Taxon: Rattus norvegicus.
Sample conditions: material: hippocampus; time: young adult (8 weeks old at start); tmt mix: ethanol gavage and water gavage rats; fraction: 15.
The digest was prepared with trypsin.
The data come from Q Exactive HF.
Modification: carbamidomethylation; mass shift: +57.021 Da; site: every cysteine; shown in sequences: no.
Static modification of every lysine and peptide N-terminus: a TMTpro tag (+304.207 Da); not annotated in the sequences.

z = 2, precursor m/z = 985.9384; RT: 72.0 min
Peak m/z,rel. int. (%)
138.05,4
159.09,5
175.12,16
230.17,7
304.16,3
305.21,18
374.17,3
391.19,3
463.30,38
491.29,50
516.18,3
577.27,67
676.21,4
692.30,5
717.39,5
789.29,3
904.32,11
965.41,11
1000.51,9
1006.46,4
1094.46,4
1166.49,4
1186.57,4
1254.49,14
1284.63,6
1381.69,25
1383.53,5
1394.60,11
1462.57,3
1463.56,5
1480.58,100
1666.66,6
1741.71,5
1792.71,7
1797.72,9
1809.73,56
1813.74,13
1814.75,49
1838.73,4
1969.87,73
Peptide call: WPECECIDWSER (very strong, 99%)
Mods: only the fixed ones | Elemental formula: C79[13C]7H124N20[15N]2O27S2 | Mass error: -0.0 ppm | Backbone bonds with an ion: 11 of 11 | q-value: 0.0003 | Taxon: Rattus norvegicus | Neutral mass: 1969.862 Da
Peak identities:
y1: 175.12
y2: 304.16
y3: 391.19
y4: 577.27
y5: 692.30
y7: 965.41
y8: 1094.46
y9: 1254.49
y10: 1383.53
y11: 1480.58
b1: 491.29
b3: 717.39
b5: 1006.46
b6: 1166.49
b8: 1394.60
y3-NH3: 374.17
y11-H2O: 1462.57
y11-NH3: 1463.56
a1: 463.30
int(PECE): 516.18
int(PECEC): 676.21
int(PECECI): 789.29
immonium W: 159.09
whole tag: 305.21